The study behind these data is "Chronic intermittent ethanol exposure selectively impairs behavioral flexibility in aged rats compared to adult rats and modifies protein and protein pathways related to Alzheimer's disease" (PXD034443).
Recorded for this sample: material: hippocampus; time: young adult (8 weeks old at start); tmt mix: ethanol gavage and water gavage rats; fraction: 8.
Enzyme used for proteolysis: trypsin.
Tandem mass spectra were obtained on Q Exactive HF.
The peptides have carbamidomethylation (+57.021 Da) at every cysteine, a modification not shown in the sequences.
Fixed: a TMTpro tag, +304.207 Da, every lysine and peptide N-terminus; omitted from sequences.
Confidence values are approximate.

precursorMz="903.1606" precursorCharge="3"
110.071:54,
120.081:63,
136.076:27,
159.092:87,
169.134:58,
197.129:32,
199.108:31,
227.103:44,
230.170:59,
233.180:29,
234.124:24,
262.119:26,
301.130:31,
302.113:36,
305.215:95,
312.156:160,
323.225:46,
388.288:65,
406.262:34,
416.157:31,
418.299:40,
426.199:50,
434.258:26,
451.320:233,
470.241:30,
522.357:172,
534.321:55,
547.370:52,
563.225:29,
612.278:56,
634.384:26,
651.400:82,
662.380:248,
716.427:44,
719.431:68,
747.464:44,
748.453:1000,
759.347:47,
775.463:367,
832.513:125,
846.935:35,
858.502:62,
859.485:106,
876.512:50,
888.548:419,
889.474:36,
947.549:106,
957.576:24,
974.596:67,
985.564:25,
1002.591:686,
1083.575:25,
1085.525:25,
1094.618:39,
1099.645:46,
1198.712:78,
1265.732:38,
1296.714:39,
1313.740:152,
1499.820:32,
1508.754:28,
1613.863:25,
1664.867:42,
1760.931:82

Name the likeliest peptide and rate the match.
  TQQLLNPVDWNFAQPEAK (almost certain)

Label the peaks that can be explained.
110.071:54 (n/a),
120.081:63 (imm(F)),
136.076:27 (n/a),
159.092:87 (imm(W)),
169.134:58 (int PV-CO),
197.129:32 (int PV),
199.108:31 (int PE-CO),
227.103:44 (int PE),
230.170:59 (n/a),
233.180:29 (n/a),
234.124:24 (int NF-CO),
262.119:26 (int NF),
301.130:31 (int WN),
302.113:36 (int DW),
305.215:95 (tag ion),
312.156:160 (int PVD),
323.225:46 (n/a),
388.288:65 (n/a),
406.262:34 (b1),
416.157:31 (int DWN),
418.299:40 (n/a),
426.199:50 (int NPVD),
434.258:26 (n/a),
451.320:233 (y1),
470.241:30 (n/a),
522.357:172 (y2),
534.321:55 (b2),
547.370:52 (n/a),
563.225:29 (int DWNF),
612.278:56 (int PVDWN),
634.384:26 (a3),
651.400:82 (y3),
662.380:248 (b3),
716.427:44 (n/a),
719.431:68 (n/a),
747.464:44 (a4),
748.453:1000 (y4),
759.347:47 (int PVDWNF),
775.463:367 (b4),
832.513:125 (n/a),
846.935:35 (n/a),
858.502:62 (y5-H2O),
859.485:106 (y5-NH3),
876.512:50 (y5),
888.548:419 (b5),
889.474:36 (n/a),
947.549:106 (y6),
957.576:24 (n/a),
974.596:67 (a6),
985.564:25 (b6-NH3),
1002.591:686 (b6),
1083.575:25 (n/a),
1085.525:25 (n/a),
1094.618:39 (y7),
1099.645:46 (b7),
1198.712:78 (b8),
1265.732:38 (n/a),
1296.714:39 (b9-NH3),
1313.740:152 (b9),
1499.820:32 (b10),
1508.754:28 (n/a),
1613.863:25 (b11),
1664.867:42 (n/a),
1760.931:82 (b12)

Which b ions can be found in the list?
b1, b2, b3, b4, b5, b6, b7, b8, b9, b10, b11 and b12.

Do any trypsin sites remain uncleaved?
There are none.

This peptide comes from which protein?
Protein CLN8 (Cln8, Q6AYM9), residues 254 to 271.

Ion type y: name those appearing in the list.
y1, y2, y3, y4, y5, y6 and y7.